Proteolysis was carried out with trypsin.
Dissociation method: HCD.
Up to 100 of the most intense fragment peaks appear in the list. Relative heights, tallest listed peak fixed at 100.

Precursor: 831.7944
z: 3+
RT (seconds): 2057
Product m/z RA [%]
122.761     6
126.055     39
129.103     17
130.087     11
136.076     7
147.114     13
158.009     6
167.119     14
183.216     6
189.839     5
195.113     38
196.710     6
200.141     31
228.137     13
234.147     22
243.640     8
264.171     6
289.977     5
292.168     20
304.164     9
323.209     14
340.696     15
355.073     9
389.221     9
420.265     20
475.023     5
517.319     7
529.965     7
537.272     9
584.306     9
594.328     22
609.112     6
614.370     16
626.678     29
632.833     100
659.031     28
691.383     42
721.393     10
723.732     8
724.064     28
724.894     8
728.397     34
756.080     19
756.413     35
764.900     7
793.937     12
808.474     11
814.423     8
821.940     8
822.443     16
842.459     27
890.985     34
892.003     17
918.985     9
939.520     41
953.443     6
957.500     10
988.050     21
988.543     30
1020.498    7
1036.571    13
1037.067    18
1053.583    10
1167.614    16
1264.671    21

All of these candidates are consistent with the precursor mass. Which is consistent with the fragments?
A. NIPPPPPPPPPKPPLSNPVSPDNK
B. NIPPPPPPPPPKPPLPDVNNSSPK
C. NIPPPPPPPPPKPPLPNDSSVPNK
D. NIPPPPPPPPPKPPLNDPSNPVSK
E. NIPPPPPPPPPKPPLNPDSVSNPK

It is D, NIPPPPPPPPPKPPLNDPSNPVSK. How many b and y ions match? 12 for A, 12 for B, 12 for C, 14 for D and 12 for E.

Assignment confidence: firm, 99%
Explained peaks: 129.10: y1-H2O, 130.09: y1-NH3, 147.11: y1, 200.14: a2, 228.14: b2, 234.15: y2, 292.17: internal PPP, 323.21: internal PPK, 389.22: internal PPPP, 420.27: internal PPPK, 517.32: internal PPPPK, 537.27: internal PPLND, 584.31: y11++, 614.37: internal PPPPPK, 632.83: y12++, 723.73: y21+++, 728.40: y7, 793.94: y15++, 842.46: y16++, 890.99: y17++, 939.52: y18++, 988.05: y19++, 1036.57: y20++, 1037.07: y20++ iso1, 1167.61: y11, 1264.67: y12